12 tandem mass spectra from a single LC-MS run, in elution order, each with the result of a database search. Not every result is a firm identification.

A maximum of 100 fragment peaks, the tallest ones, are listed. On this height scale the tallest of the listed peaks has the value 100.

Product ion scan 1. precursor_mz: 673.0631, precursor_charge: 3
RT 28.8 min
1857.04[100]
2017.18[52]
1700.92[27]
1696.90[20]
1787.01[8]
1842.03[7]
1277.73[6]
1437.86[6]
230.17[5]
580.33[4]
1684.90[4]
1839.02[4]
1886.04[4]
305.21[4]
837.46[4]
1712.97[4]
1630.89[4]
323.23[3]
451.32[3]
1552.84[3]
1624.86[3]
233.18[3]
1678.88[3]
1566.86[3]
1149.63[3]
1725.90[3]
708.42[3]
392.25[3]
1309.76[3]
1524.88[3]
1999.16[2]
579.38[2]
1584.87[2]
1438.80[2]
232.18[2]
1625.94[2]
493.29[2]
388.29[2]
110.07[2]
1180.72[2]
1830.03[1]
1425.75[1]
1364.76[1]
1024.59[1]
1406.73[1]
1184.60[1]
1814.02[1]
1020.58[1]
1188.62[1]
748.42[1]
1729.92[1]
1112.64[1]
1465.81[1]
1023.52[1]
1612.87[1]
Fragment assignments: 2017.18 p | 1437.86 y7 | 580.33 b3 | 305.21 cleaved tag | 837.46 y4 | 451.32 y1 | 1566.86 b9 | 708.42 y3 | 392.25 b1 | 1309.76 b7 | 1524.88 y8 | 579.38 y2 | 1438.80 b8 | 1625.94 y9 | 493.29 b2 | 1180.72 b6 | 748.42 b5
Peptide call: (+304.21)-STSPAK(+304.21)EEQK(+304.21)
Estimated confidence: probable, 90%
PTMs: a TMTpro tag on the N-terminus, a TMTpro tag on K6 and a TMTpro tag on K10 | Calculated mass: 2016.1673 Da | Share of listed intensity explained: 29% | Order not fixed by the main ion series: P4-A5

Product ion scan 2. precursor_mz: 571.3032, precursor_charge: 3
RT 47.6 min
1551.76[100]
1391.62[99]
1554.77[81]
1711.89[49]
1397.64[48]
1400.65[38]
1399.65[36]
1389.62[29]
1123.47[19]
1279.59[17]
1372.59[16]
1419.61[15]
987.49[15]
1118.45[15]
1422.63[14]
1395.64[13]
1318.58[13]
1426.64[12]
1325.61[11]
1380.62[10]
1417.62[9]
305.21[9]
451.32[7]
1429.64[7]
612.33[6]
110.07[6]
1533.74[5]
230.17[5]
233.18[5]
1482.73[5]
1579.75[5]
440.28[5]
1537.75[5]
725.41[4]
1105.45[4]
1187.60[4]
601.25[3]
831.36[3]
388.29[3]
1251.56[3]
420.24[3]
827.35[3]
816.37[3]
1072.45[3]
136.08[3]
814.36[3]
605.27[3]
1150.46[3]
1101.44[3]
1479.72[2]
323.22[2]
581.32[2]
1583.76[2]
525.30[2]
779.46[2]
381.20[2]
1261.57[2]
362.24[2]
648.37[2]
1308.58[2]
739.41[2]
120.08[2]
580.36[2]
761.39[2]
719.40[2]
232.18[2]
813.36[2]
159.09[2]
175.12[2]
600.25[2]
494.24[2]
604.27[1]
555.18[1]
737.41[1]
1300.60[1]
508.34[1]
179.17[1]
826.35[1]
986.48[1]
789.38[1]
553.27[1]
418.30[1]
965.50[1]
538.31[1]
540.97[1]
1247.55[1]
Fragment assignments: 1711.89 p | 987.49 y5 | 305.21 cleaved tag | 451.32 y1 | 612.33 b3 | 725.41 b4 | 1187.60 y7 | 136.08 imm. Y | 525.30 b2 | 1261.57 b8 | 362.24 b1 | 739.41 y3 | 494.24 y5²⁺
Peptide call: (+304.21)-GYSIPEC(+57.02)QK(+304.21) + a sodium ion in place of a proton (+21.982 Da) (site open)
Estimated confidence: possible, 40%

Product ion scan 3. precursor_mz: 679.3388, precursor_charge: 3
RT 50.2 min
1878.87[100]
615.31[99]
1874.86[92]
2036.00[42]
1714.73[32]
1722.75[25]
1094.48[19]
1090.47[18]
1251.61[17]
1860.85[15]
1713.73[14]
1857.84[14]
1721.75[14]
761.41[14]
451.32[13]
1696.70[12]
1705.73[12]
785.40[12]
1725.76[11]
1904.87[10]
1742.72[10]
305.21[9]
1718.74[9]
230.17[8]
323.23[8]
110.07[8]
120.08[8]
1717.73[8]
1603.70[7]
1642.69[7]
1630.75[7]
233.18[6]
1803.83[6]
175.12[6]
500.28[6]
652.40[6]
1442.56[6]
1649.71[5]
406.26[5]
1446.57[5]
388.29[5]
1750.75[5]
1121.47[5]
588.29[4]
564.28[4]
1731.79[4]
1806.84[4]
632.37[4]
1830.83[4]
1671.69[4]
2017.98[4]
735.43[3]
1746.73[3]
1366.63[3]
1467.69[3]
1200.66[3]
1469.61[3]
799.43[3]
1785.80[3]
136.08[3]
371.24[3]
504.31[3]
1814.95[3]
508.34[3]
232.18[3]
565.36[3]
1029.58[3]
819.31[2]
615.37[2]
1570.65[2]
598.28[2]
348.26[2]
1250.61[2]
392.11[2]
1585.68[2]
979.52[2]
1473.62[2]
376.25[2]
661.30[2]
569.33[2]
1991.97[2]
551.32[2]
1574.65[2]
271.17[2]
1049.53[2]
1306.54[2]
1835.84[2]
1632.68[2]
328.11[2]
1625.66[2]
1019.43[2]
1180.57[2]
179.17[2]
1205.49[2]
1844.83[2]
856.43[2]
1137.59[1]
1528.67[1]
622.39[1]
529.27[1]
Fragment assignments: none
Peptide call: not identified

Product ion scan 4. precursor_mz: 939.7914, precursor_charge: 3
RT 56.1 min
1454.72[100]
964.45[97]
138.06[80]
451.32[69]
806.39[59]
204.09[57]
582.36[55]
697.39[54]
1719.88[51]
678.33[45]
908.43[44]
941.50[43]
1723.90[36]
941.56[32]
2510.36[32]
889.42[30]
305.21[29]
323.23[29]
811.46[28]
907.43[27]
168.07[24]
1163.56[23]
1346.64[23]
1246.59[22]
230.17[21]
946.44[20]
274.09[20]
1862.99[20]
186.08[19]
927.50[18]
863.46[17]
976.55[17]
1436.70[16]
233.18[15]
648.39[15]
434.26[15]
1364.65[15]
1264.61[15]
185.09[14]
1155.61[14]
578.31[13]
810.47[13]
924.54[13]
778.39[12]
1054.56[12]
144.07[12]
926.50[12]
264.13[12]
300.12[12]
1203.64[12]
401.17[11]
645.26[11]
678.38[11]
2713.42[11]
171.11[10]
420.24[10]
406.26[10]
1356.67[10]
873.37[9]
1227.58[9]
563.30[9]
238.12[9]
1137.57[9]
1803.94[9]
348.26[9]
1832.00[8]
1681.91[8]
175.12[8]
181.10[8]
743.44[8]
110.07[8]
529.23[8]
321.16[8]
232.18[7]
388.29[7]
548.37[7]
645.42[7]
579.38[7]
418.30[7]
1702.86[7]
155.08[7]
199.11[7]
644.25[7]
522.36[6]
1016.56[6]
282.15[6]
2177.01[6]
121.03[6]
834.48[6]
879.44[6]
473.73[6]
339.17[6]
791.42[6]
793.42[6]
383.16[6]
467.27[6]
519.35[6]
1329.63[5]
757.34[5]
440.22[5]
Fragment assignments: 964.45 b6 | 451.32 y1 | 806.39 b4 | 582.36 y2 | 697.39 y3 | 678.33 b3 | 889.42 b5-H2O | 305.21 cleaved tag | 907.43 b5 | 1346.64 b10-H2O | 946.44 b6-H2O | 1436.70 y10-NH3 | 434.26 b1 | 1364.65 b10 | 810.47 y4 | 778.39 a4 | 300.12 PSD internal | 401.17 TPSD internal | 406.26 a1 | 1356.67 y9 | 563.30 b2 | 1137.57 y7-NH3 | 529.23 PSDTQ internal | 644.25 PSDTQD internal | 879.44 a5
Peptide call: (+304.21)-EEN(+0.98)QTGPTTTPSDTQDLDMK(+304.21)
Estimated confidence: confident, 99%
PTMs: a TMTpro tag on the N-terminus, deamidation on N3 and a TMTpro tag on K20 | Calculated mass: 2816.3519 Da | Share of listed intensity explained: 35% | Order not fixed by the main ion series: P7-T10, S12-D16

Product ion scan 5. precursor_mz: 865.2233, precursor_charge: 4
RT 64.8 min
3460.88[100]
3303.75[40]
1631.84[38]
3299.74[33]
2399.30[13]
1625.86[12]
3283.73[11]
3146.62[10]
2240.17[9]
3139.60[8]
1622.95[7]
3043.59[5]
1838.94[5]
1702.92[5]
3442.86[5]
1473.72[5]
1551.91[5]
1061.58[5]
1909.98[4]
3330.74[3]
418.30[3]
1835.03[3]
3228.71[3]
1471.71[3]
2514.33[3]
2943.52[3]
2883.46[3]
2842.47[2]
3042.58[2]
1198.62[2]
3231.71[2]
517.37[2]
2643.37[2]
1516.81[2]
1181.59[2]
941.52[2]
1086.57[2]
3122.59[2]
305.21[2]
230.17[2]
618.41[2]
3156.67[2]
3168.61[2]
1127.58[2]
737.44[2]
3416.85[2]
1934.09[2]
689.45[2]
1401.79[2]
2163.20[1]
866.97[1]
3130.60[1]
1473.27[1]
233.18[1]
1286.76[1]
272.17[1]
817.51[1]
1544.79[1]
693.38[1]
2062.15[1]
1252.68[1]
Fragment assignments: 1061.58 b7 | 418.30 b1 | 517.37 b2 | 305.21 cleaved tag | 618.41 b3 | 689.45 b4 | 272.17 y2 | 817.51 b5 | 693.38 y6-NH3
Peptide call: (+304.21)-IVTAQEN(+0.98)GK(+304.21)APDVQTVAGEVMGPQRPR
Estimated confidence: probable, 85%
PTMs: a TMTpro tag on the N-terminus, deamidation on N7 and a TMTpro tag on K9 | Calculated mass: 3456.8644 Da | Share of listed intensity explained: 5% | Order not fixed by the main ion series: E6-N7, G8-R25, P26-R27

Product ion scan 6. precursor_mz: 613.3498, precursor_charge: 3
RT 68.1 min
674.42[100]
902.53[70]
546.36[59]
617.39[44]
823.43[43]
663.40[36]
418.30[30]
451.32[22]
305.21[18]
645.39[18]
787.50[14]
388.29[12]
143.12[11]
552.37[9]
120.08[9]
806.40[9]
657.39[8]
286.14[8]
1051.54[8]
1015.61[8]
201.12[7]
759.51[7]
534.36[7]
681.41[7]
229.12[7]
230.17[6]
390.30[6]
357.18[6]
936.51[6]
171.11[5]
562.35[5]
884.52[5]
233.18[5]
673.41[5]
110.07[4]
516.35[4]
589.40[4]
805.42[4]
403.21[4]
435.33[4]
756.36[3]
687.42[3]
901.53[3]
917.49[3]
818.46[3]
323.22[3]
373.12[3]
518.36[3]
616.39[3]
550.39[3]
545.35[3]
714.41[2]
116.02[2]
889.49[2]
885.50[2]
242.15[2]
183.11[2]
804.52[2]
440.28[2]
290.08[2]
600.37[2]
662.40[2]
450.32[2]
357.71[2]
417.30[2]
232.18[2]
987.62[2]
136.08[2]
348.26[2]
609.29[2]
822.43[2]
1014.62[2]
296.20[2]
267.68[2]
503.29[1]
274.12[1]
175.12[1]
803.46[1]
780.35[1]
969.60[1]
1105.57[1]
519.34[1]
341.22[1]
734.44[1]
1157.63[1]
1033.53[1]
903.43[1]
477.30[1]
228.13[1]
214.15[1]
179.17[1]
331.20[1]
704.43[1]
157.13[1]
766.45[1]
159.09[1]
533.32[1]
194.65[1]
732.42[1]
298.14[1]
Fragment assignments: 674.42 b4 | 902.53 b6 | 546.36 b2 | 617.39 b3 | 823.43 y4 | 663.40 y3 | 418.30 b1 | 451.32 y1 | 305.21 cleaved tag | 645.39 y3-H2O | 787.50 b5 | 143.12 GI-CO internal | 806.40 y4-NH3 | 657.39 b4-NH3 | 286.14 GID internal | 1051.54 y6 | 1015.61 b7 | 201.12 ID-CO internal | 759.51 a5 | 534.36 y2 | 229.12 ID internal | 390.30 a1 | 357.18 AGID internal | 936.51 y5 | 171.11 GI internal | 884.52 b6-H2O | 516.35 y2-H2O | 589.40 a3 | 805.42 y4-H2O | 403.21 y4-H2O²⁺ | 373.12 C(+57.02)ET(-18.01) internal | 518.36 a2 | 885.50 b6-NH3 | 242.15 AGI internal | 290.08 C(+57.02)E internal | 600.37 b3-NH3 | 987.62 a7 | 267.68 y2²⁺ | 274.12 LC(+57.02) internal | 1157.63 b8-H2O | 1033.53 y6-H2O
Peptide call: (+304.21)-LQAGIDLC(+57.02)ET(-18.01)K(+304.21)
Estimated confidence: likely, 75%
Next best: (+304.21)-LQAGIDLC(+57.02)E(-18.01)TK(+304.21) [unlikely, 15%]
Positional isomers that this scan does not fully resolve.

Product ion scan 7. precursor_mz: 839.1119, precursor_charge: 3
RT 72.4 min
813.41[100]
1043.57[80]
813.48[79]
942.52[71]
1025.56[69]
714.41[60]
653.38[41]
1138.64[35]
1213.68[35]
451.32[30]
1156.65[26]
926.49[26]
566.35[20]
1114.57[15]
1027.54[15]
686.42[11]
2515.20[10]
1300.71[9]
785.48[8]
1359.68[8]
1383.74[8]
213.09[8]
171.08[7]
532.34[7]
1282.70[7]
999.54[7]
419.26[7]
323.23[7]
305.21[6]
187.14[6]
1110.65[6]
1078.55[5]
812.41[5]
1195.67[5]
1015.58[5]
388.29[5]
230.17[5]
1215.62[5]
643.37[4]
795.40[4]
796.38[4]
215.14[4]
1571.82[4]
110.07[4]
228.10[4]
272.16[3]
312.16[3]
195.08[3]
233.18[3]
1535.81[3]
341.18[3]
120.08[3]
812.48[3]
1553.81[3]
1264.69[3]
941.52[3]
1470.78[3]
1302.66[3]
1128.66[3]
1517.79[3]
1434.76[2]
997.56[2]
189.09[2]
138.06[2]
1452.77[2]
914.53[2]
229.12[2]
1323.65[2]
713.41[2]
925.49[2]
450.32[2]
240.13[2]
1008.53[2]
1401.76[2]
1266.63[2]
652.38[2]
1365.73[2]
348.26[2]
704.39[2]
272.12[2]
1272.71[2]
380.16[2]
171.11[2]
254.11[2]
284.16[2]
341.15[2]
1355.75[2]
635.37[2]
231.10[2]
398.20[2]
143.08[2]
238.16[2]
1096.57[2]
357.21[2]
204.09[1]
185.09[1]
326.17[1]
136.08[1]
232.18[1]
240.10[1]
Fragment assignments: 813.41 y4 | 1043.57 b7 | 813.48 b5 | 942.52 b6 | 1025.56 b7-H2O | 714.41 b4 | 653.38 y3 | 1138.64 b8-H2O | 1213.68 b9 | 451.32 y1 | 1156.65 b8 | 926.49 y5 | 566.35 y2 | 1114.57 y7 | 1027.54 y6 | 686.42 a4 | 1300.71 b10 | 785.48 a5 | 1359.68 y10 | 1383.74 b11-H2O | 213.09 ET-H2O internal | 171.08 ST-H2O internal | 532.34 b2 | 1282.70 b10-H2O | 419.26 b1 | 305.21 cleaved tag | 187.14 TL-CO internal | 1195.67 b9-H2O | 1015.58 a7 | 1215.62 y8 | 643.37 b3 | 795.40 y4-H2O | 796.38 y4-NH3 | 215.14 TL internal | 1571.82 b13-H2O | 272.16 TLG internal | 1470.78 b12-H2O | 1302.66 y9 | 1128.66 a8 | 189.09 ST internal | 914.53 a6 | 229.12 VE internal | 925.49 b6-NH3 | 1401.76 b11 | 1272.71 a10 | 171.11 AV internal | 635.37 y3-H2O | 231.10 ET internal | 398.20 y4-H2O²⁺ | 1096.57 y7-H2O
Peptide call: (+304.21)-NLE(-18.01)AVETLGSTSTIC(+57.02)SDK(+304.21)
Estimated confidence: probable, 90%
PTMs: a TMTpro tag on the N-terminus, dehydration on E3, carbamidomethylation on C15 and a TMTpro tag on K18 | Calculated mass: 2514.3133 Da | Share of listed intensity explained: 86% | Order not fixed by the main ion series: none

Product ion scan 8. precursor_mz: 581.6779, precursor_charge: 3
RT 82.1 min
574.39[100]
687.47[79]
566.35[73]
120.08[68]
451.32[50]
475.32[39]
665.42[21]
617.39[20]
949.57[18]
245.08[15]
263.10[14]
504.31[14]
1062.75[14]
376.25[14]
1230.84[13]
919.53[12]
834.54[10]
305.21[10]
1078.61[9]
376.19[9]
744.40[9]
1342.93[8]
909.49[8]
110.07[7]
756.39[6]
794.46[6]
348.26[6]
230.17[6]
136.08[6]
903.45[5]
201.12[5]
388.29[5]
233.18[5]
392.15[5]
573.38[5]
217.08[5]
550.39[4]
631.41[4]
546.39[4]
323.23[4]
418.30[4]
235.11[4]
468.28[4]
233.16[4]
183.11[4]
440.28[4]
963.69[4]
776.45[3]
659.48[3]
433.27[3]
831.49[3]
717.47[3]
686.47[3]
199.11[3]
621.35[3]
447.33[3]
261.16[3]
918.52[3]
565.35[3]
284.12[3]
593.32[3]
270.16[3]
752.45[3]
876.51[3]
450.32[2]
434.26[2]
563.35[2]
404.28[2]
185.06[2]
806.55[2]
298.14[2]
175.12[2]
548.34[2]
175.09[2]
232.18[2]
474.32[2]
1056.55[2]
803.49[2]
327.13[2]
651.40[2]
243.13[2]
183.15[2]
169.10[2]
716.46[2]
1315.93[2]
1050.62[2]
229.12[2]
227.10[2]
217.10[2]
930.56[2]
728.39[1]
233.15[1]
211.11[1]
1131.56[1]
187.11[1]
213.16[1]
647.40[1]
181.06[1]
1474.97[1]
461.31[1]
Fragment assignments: 574.39 b3 | 687.47 b4 | 566.35 y2 | 120.08 imm. F | 451.32 y1 | 475.32 b2 | 665.42 y3 | 949.57 b6 | 245.08 DE internal | 263.10 FD internal | 834.54 b5 | 305.21 cleaved tag | 1078.61 b7 | 376.19 LFD internal | 909.49 y5 | 794.46 y4 | 201.12 EV-CO internal | 392.15 FDE internal | 217.08 DE-CO internal | 546.39 a3 | 235.11 FD-CO internal | 233.16 LF-CO internal | 776.45 y4-H2O | 659.48 a4 | 447.33 a2 | 261.16 LF internal | 806.55 a5 | 548.34 y2-H2O | 1056.55 y6 | 1050.62 a7 | 229.12 EV internal | 211.11 EV-H2O internal | 213.16 IV internal | 647.40 y3-H2O
Peptide call: (+304.21)-GIVLFDEVDK(+304.21)
Estimated confidence: unlikely, 35%
Next best: (+304.21)-GIVFLDEVDK(+304.21) [unlikely, 35%]
The peaks leave doubt about the order of one residue pair.

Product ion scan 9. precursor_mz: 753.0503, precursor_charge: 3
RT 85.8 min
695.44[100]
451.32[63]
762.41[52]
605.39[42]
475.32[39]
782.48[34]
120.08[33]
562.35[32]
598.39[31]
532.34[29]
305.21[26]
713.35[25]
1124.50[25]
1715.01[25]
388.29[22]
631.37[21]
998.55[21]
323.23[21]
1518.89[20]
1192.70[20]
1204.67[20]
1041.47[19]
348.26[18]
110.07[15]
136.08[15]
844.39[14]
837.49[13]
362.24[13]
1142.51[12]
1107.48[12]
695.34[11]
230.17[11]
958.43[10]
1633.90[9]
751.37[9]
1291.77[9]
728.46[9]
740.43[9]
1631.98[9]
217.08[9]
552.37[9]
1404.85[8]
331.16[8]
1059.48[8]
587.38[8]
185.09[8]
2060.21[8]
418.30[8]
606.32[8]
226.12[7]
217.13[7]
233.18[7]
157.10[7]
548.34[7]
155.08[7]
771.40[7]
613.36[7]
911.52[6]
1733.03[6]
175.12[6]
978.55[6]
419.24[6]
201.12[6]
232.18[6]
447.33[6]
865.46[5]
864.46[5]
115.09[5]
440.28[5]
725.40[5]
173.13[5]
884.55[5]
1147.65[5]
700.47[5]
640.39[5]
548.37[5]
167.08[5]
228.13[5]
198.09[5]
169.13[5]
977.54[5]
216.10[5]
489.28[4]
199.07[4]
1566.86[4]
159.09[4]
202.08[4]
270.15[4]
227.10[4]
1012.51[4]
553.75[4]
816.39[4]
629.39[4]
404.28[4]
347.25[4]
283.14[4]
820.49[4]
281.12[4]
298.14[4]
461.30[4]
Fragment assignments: 695.44 y3 | 451.32 y1 | 475.32 b2 | 782.48 y4 | 120.08 imm. F | 562.35 b3 | 598.39 y2 | 305.21 cleaved tag | 713.35 b4 | 998.55 y6 | 1041.47 b7-H2O | 844.39 b5 | 362.24 b1 | 1142.51 b8-H2O | 695.34 b4-H2O | 958.43 b6 | 1059.48 b7 | 911.52 y5 | 447.33 a2 | 816.39 a5
Peptide call: (+304.21)-GISC(+47.98)MNTTVSESPFK(+304.21)
Estimated confidence: probable, 90%
PTMs: a TMTpro tag on the N-terminus, trioxidation on C4 and a TMTpro tag on K15 | Calculated mass: 2256.1263 Da | Share of listed intensity explained: 40% | Order not fixed by the main ion series: T8-V9

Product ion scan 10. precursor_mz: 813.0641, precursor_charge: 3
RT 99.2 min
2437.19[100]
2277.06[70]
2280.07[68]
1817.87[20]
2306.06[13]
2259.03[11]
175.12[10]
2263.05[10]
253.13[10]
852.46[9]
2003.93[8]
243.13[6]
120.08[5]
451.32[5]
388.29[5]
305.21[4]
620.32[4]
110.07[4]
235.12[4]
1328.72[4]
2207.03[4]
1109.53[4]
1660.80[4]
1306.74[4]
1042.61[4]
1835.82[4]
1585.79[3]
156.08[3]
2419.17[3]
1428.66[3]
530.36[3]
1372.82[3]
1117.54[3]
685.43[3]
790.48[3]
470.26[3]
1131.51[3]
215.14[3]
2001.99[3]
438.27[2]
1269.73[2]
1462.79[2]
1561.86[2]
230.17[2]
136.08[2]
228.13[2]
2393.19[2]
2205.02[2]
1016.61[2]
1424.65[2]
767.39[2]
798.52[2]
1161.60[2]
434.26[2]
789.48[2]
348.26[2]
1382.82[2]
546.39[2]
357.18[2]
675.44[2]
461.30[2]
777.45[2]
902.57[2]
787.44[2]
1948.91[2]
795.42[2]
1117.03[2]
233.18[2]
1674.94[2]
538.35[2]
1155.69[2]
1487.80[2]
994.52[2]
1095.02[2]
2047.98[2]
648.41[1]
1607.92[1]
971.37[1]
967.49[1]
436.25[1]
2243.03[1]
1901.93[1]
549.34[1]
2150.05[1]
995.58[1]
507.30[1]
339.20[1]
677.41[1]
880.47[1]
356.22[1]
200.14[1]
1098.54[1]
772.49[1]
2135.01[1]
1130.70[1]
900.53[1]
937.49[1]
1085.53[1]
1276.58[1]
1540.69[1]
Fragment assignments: 2437.19 p | 1817.87 y16 | 175.12 y1 | 2003.93 y18 | 120.08 imm. F | 305.21 cleaved tag | 620.32 b3 | 1835.82 b14 | 767.39 b4 | 1161.60 y10 | 434.26 b1 | 787.44 y7 | 1948.91 b15 | 994.52 b7 | 2047.98 b16 | 880.47 b5 | 2135.01 b17 | 900.53 y8 | 937.49 b6 | 1276.58 b9 | 1540.69 y14-NH3
Peptide call: (+304.21)-EADFLGGMEC(+57.02)TLGQIVSQR, carrying a sodium ion in place of a proton (+21.982 Da) at an undetermined site
Estimated confidence: probable, 90%

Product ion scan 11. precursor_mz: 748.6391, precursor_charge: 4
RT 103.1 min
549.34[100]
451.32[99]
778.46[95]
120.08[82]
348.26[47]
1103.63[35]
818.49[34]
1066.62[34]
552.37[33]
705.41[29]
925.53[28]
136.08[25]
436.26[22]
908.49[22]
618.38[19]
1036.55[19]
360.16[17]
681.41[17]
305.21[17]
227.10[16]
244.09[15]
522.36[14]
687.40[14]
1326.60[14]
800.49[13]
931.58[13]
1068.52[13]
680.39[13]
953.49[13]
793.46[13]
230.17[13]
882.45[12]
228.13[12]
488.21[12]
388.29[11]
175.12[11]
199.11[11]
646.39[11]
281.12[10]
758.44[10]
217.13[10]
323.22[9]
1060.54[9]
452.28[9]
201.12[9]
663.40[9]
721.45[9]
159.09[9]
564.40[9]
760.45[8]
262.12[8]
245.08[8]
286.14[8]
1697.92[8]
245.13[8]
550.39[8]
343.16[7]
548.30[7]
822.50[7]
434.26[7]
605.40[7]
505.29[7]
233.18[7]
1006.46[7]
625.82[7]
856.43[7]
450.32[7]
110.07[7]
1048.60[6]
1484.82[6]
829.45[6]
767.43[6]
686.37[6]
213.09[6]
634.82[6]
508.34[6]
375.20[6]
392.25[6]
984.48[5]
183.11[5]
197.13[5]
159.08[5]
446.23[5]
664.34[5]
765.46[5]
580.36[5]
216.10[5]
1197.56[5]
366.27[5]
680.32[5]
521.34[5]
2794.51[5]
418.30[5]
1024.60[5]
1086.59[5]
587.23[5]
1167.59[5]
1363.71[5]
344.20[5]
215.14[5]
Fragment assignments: 549.34 b2 | 451.32 y1 | 778.46 y4 | 120.08 imm. F | 552.37 y2 | 925.53 y5 | 436.26 b1 | 908.49 b5 | 1036.55 b6 | 360.16 PFD internal | 681.41 y3 | 305.21 cleaved tag | 227.10 PE internal | 244.09 DQ internal | 793.46 b4 | 228.13 LN internal | 488.21 PFDQ internal | 199.11 PE-CO internal | 646.39 b3 | 217.13 PF-CO internal | 663.40 y3-H2O | 760.45 y4-H2O | 245.13 PF internal | 343.16 DLN internal | 197.13 TI-H2O internal | 765.46 a4 | 216.10 DQ-CO internal | 521.34 a2 | 1024.60 y6 | 1167.59 b7 | 1363.71 b9-H2O | 215.14 TI internal
Peptide call: (+304.21)-MIPFDQMTIDDLNEVFPETK(+304.21)
Estimated confidence: confident, 99%
PTMs: a TMTpro tag on the N-terminus and a TMTpro tag on K20 | Calculated mass: 2990.5266 Da | Share of listed intensity explained: 50% | Order not fixed by the main ion series: T8-E14

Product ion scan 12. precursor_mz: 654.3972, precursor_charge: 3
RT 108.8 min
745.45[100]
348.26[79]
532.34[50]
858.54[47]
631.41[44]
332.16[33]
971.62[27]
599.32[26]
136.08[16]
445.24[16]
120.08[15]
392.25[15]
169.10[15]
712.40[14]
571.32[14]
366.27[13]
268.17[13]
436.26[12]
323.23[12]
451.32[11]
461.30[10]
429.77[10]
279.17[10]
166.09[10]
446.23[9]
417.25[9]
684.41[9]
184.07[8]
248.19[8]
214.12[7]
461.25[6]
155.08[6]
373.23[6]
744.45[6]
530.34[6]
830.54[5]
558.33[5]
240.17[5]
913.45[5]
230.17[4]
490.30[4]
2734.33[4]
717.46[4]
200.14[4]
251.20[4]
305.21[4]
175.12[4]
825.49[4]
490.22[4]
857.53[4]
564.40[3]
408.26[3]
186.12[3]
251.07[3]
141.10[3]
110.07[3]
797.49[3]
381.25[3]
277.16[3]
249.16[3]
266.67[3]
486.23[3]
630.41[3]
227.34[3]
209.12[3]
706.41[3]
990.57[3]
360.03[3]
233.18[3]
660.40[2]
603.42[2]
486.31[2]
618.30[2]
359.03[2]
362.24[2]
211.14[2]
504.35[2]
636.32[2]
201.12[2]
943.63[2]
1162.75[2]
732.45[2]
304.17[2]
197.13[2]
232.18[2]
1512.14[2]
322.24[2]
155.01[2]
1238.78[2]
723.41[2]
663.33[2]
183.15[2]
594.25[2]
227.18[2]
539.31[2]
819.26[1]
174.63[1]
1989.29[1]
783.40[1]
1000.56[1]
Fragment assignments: 745.45 b5 | 532.34 b3 | 858.54 b6 | 631.41 b4 | 332.16 PAY internal | 971.62 b7 | 599.32 PGLPAY internal | 136.08 imm. Y | 445.24 LPAY internal | 120.08 imm. F | 169.10 PA internal | 268.17 IPG internal | 436.26 PGLPA internal | 461.30 b2 | 279.17 y2 | 166.09 y1 | 214.12 VN internal | 155.08 PG internal | 830.54 a6 | 558.33 PAYIL internal | 717.46 a5 | 305.21 cleaved tag | 186.12 VN-CO internal | 141.10 PA-CO internal | 381.25 LIPG internal | 277.16 YI internal | 249.16 YI-CO internal | 990.57 y9 | 603.42 a4 | 362.24 b1 | 211.14 IP internal | 504.35 a3 | 943.63 a7 | 1238.78 b10 | 723.41 y6 | 183.15 IP-CO internal | 227.18 LI internal
Peptide call: (+304.21)-GVAVNLIPGLPAYILF
Estimated confidence: confident, 99%
PTMs: a TMTpro tag on the N-terminus | Calculated mass: 1960.1722 Da | Share of listed intensity explained: 59% | Order not fixed by the main ion series: P8-L10, P11-I14

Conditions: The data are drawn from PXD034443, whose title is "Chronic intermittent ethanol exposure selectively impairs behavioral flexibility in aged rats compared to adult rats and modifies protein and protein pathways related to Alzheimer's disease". The biological material was derived from Rattus norvegicus. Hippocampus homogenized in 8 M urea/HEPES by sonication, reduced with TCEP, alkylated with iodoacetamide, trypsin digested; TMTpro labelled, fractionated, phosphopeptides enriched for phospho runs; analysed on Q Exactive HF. Sample conditions: material: hippocampus; time: aged (70 weeks old at start); tmt mix: ethanol gavage and water gavage rats; fraction: 3. For digestion, trypsin was used. Instrument: Q Exactive HF.